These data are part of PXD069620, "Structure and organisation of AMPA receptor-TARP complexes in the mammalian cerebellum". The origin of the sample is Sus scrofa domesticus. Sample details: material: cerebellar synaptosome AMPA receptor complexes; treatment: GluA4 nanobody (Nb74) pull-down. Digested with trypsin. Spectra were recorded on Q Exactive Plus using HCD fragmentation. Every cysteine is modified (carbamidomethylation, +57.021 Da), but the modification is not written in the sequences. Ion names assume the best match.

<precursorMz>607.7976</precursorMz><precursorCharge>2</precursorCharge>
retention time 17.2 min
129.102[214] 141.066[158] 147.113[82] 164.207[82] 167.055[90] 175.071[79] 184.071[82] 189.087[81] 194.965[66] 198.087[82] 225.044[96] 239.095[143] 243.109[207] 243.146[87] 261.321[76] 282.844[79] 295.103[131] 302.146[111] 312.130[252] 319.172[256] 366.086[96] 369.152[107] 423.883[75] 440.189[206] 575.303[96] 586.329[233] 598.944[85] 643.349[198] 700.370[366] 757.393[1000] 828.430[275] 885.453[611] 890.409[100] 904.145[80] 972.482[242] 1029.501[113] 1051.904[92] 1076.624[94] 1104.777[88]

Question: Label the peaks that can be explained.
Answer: y3 +GSR 319.172, y6 +PGL 586.329, y7 +G 643.349, y8 +G 700.370, y9 +G 757.393, y10 +A 828.430, y11 +G 885.453, y12 +S 972.482, y13 +G 1029.501, b4 243.109, y3-NH3 302.146, b5-H2O 312.130, b6-H2O 369.152, b7-H2O 440.189

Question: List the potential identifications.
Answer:
1) GGAGSGAGGGPGLGSR (99%)